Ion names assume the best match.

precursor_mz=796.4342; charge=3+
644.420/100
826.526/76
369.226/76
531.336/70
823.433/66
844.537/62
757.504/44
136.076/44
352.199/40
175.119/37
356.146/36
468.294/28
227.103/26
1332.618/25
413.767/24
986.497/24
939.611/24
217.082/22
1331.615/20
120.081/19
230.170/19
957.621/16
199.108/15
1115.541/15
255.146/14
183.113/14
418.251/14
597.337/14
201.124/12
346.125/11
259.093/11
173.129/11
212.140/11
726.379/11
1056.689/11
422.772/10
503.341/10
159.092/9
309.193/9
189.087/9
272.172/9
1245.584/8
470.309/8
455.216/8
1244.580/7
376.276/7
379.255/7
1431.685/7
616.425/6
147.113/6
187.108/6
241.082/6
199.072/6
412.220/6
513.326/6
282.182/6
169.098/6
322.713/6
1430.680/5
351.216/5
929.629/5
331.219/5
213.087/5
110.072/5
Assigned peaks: 175.119: y1 +R | 272.172: y2 +P | 369.226: y3 +P | 468.294: y4 +V | 597.337: y5 +E | 726.379: y6 +E | 823.433: y7 +P | 412.220: y7(2+) | 986.497: y8 +Y | 1115.541: y9 +E | 1244.580: y10 +E | 1331.615: y11 +S | 1430.680: y12 +V | 331.219: b1 +(tmt)-T | 418.251: b2 +S | 531.336: b3 +L | 644.420: b4 +I | 757.504: b5 +L | 844.537: b6 +S | 957.621: b7 +L | 1056.689: b8 +V | 255.146: y2-NH3 | 351.216: y3-H2O | 352.199: y3-NH3 | 513.326: b3-H2O | 826.526: b6-H2O | 939.611: b7-H2O | 503.341: a3 | 616.425: a4 | 929.629: a7 | 169.098: VS-H2O internal | 173.129: SL-CO internal | 183.113: SL-H2O internal | 187.108: VS internal | 189.087: SE-CO internal | 199.072: SE-H2O internal | 199.108: PE-CO internal | 201.124: SL internal | 217.082: SE internal | 227.103: PE internal | 241.082: EE-H2O internal | 259.093: EE internal | 346.125: SEE internal | 356.146: PEE internal | 455.216: PEEV internal | 136.076: imm. Y | 230.170: tag ion | 1245.584: y10 13C | 1332.618: y11 13C | 1431.685: y12 13C
Suggested sequence: (tmt)-TSLILSLVSEEYPEEVPPR
ID confidence: confident, 99%
Formula: C105[13C]4H176N23[15N]O35
Calculated mass: 2386.2834 Da
Bond coverage: 18 of 18
Source protein: Mitochondrial Rho GTPase (Miro, Q8IMX7)
Residues: 25-43
Stretches of unproven order: none

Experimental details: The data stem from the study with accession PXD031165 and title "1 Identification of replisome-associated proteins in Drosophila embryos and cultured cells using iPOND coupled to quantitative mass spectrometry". Sample organism: Drosophila melanogaster. Sample details: extract: iPOND streptavidin pull-down of EdU-labelled nascent chromatin; multiplexed conditions: EdU pulse and thymidine chase replicates. Protease: trypsin. The fragments were produced by HCD.